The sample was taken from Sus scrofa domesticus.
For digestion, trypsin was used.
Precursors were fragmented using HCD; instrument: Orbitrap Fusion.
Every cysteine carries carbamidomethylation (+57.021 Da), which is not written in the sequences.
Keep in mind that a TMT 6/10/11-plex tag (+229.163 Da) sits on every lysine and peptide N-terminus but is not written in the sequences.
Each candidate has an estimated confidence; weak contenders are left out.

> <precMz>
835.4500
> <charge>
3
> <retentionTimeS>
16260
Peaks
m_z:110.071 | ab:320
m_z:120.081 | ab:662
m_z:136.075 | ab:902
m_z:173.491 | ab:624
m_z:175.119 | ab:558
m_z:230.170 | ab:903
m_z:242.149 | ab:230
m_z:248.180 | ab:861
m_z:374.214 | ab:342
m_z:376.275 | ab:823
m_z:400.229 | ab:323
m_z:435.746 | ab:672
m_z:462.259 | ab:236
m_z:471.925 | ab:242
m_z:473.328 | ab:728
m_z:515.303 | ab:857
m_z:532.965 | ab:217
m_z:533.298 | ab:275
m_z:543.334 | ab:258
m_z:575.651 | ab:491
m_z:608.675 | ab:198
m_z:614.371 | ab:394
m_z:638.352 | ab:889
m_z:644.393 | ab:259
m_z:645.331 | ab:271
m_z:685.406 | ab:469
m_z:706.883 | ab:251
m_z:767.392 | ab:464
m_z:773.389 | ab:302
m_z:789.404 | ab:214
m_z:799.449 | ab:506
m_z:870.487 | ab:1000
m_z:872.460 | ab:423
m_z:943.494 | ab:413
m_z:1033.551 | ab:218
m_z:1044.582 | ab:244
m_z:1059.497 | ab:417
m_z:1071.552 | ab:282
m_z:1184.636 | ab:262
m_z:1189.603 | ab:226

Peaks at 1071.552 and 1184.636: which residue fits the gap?
The residue matching the gap of 113.084 is leucine or isoleucine (L/I), residue mass 113.084.

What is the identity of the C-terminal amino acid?
The residue is arginine (R).

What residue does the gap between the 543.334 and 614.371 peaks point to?
Taking the difference yields 71.037, in agreement with alanine (A), residue mass 71.037.

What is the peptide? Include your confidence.
AIEAANAYSSILQAVQAAEGAAR, high

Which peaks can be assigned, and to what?
175.119 y1, 374.214 y4, 645.331 y7, 773.389 y8, 872.460 y9, 943.494 y10, 1071.552 y11, 1184.636 y12, 543.334 b3, 614.371 b4, 685.406 b5, 799.449 b6, 870.487 b7, 1033.551 b8, 1189.603 b10-H2O, 136.075 imm. Y, 230.170 cleaved tag

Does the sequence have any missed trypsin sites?
No missed sites.

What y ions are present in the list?
y1, y4, y7, y8, y9, y10, y11 and y12.

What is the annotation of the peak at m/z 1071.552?
The peak at m/z 1071.552 is the ion y11, which here means the last 11 residues (QAVQAAEGAAR), charge 1+.

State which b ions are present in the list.
b3, b4, b5, b6, b7 and b8.